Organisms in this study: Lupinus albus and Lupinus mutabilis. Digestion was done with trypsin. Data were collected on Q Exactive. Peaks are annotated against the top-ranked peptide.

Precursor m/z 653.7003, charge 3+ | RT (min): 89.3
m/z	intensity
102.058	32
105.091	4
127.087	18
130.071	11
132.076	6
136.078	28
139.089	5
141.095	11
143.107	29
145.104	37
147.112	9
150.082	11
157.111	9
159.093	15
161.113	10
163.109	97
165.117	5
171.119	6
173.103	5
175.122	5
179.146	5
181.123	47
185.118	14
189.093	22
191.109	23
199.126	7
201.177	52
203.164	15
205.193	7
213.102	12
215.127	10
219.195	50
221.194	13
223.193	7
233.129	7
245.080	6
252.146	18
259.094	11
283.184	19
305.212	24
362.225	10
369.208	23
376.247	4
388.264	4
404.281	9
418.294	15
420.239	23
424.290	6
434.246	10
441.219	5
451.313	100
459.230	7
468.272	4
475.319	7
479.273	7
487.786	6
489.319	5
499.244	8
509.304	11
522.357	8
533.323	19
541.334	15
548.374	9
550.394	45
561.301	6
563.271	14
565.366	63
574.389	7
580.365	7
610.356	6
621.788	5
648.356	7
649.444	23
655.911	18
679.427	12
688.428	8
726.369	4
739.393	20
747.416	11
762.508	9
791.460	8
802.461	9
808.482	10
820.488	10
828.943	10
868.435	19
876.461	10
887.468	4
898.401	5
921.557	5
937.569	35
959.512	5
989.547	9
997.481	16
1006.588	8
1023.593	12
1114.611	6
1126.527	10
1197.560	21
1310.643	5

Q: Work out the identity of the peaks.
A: 451.31 = y1; 550.39 = y2; 305.21 = cleaved tag; 1197.56 = b8; 739.39 = b4; 868.44 = b5; 997.48 = b6; 509.30 = b2; 1126.53 = b7; 610.36 = b3; 1310.64 = b9

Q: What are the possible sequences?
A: [+304.2054]-GFTEEQ[+0.9840]EALVVK[+304.2054]
Confidence: 0.99

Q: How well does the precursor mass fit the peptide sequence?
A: m/z (calc) = 653.7013; error = -1.6 ppm.